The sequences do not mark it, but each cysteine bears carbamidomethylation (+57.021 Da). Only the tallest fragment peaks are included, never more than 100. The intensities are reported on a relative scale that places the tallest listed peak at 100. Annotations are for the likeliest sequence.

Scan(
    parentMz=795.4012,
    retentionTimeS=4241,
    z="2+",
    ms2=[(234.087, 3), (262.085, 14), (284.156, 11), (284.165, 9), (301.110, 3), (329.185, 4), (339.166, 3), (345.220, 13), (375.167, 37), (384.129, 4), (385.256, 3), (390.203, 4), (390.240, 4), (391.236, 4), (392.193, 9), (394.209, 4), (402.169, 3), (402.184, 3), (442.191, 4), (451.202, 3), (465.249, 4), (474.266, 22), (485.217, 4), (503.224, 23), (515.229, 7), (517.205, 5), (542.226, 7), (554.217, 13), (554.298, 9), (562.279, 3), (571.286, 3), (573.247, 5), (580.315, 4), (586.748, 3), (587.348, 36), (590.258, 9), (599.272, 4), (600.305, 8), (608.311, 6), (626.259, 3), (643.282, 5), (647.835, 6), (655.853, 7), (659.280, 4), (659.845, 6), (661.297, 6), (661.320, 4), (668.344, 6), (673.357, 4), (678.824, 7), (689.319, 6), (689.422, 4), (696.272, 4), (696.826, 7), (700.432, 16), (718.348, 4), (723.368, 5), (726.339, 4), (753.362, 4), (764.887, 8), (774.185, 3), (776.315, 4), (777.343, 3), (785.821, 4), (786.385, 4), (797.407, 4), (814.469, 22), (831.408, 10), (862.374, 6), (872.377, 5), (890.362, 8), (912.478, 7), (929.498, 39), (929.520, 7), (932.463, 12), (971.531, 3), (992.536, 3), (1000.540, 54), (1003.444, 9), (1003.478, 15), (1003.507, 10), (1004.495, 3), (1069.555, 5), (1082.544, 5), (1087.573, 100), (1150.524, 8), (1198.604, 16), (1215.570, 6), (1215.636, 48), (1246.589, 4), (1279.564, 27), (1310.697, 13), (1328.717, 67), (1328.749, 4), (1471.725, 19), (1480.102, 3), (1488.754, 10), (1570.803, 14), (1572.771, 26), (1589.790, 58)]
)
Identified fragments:
1087.57 y10
1328.72 y12
1589.79 p
1000.54 y9
1215.64 y11
929.50 y8
375.17 b3
587.35 y5
503.22 b4
814.47 y7
474.27 y4
1471.73 y13-17
700.43 y6
1198.60 y11-17
262.09 b2
345.22 y3
1310.70 y12-18
1488.75 y13
1003.44 b9
590.26 b5
890.36 b8
912.48 y8-17
655.85 y12-18^2
661.30 b6
608.31 y11^2
1069.56 y10-18
643.28 b6-18
485.22 b4-18
786.39 p-18^2
776.32 b7
465.25 y8^2
234.09 a2
Rank 1: TCLQSADNILEGLR [secure, 99%]
Elemental formula: C65H112N20O24S
Calculated mass: 1588.7879 Da
Share of listed intensity explained: 62%
Cleavages seen: 11 of 13
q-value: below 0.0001
Measured neutral mass: 1588.788 Da

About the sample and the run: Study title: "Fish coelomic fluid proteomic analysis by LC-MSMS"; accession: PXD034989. Peptides were produced with trypsin as the protease. Source instrument: timsTOF Pro.